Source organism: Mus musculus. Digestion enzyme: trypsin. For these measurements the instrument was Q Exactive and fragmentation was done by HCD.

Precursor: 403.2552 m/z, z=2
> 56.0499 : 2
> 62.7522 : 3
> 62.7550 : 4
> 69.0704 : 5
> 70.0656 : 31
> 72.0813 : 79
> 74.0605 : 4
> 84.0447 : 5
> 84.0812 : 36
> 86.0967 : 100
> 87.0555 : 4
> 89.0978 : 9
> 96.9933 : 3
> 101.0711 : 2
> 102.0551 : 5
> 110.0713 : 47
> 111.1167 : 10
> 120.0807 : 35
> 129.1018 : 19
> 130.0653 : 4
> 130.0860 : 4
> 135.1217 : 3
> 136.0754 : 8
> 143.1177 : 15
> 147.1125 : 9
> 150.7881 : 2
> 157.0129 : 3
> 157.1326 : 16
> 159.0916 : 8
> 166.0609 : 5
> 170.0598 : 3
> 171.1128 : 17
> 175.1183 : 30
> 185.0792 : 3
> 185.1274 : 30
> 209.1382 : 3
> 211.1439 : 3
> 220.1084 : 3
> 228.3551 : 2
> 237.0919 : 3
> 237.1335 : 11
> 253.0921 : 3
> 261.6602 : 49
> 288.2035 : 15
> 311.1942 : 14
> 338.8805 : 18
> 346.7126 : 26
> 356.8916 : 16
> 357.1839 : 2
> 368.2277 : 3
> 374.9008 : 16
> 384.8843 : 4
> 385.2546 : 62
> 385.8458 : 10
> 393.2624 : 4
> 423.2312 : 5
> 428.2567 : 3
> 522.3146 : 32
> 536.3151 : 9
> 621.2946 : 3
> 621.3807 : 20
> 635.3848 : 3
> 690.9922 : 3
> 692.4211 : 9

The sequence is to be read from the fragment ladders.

The 2+ precursor at m/z 403.2552 corresponds to a neutral mass of 804.496 Da.

y ions read from the C-terminal end; the starting point is water plus a proton (19.018):
y1 175.1183: +156.1005 = R
y2 288.2035: +113.0852 = L/I
y3 385.2546: +97.0511 = P
y4 522.3146: +137.0600 = H
y5 621.3807: +99.0661 = V
y6 692.4211: +71.0404 = A
Last y ion to whole peptide (MH+): 113.08 = L/I

Record: peptide IAVHPLR, matched; mass 804.497 Da, calculated. Note that the steps do not separate L from I.

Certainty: confident
What each peak is: 70.0656 (imm(P)), 72.0813 (imm(V)), 86.0967 (imm(L/I)), 110.0713 (imm(H)), 143.1177 (int(AV-CO)), 157.1326 (a2), 171.1128 (int(AV)), 175.1183 (y1), 185.1274 (b2), 209.1382 (int(VH-CO)), 211.1439 (int(PL)), 237.1335 (int(VH)), 261.6602 (y4(2+)), 288.2035 (y2), 311.1942 (y5(2+)), 346.7126 (y6(2+)), 368.2277 (y3-NH3), 385.2546 (y3), 522.3146 (y4), 621.3807 (y5), 692.4211 (y6)